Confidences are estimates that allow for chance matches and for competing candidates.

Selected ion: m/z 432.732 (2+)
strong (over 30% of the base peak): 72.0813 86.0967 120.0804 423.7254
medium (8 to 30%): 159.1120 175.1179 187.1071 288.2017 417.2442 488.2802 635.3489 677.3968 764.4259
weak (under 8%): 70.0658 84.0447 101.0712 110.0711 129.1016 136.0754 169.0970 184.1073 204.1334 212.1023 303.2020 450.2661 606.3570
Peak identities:
immonium E-H2O	84.0447
immonium L/I	86.0967
a1	101.0712
immonium F	120.0804
y1	175.1179
b2-H2O	212.1023
y2	288.2017
y3	417.2442
precursor-H2O 2+	423.7254
y4	488.2802
y5	635.3489
First choice: QTFAELR - 99%
PTMs: none; Molecular formula: C38H61N11O12; Calculated mass: 863.4501 Da; Intensity explained: 51%; Cleavages seen: 5 of 6; From protein: ATP-binding protein (PP_3988, Q88FU4); Protein positions: 565-571; Protein's organism: Pseudomonas putida
Probable co-eluting peptide: VSAGVFVGK (2+, m/z 432.25): b2 187.1071, y2 204.1334, y3 303.2020, y4 450.2661, y6 606.3570, y7 677.3968, y8 764.4259

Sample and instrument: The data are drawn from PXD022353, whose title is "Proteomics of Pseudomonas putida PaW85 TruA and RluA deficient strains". Sample species: Pseudomonas putida KT2440. The sample: strain: PaW85 (KT2440 isogenic); material: whole cells; genotype: rluA deletion; medium: M9 glucose + casamino acids; time: mid-log phase. The peptides result from digestion with trypsin. The peptides were measured on LTQ Orbitrap XL.